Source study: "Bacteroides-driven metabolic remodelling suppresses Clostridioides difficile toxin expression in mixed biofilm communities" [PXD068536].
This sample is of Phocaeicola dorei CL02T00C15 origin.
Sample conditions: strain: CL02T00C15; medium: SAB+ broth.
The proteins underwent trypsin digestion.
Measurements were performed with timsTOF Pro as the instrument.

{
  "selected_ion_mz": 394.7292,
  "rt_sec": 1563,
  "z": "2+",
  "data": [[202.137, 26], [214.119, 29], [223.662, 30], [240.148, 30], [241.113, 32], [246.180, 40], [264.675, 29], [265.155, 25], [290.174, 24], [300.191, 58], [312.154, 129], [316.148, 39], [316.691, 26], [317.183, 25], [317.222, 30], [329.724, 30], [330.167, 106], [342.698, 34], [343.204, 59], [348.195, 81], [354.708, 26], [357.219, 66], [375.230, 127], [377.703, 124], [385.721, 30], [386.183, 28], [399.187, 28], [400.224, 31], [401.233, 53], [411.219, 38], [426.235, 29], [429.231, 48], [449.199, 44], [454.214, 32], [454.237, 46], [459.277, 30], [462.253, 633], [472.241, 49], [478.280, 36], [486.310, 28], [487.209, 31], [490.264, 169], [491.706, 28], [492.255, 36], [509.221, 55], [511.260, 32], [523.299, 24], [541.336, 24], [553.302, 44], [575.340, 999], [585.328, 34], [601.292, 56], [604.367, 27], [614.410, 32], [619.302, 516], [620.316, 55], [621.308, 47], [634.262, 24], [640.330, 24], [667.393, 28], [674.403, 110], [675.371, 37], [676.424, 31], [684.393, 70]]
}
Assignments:
y2+ 246.180
y3+ 375.230
y4+ 462.253
y5+ 575.340
y6+ 674.403
b2+ 214.119
y3-H2O+ 357.219
p-H2O++ 385.721
int. VIS 300.191
int. ISE-H2O 312.154
int. SEV 316.148
int. ISE 330.167
int. VISE 429.231
Proposed peptide: NVISEVK
Conf.: 98%
Elemental formula: C34H61N9O12
Monoisotopic mass: 787.4440 Da
Mass error: -0.2 ppm
Matched intensity: 49%
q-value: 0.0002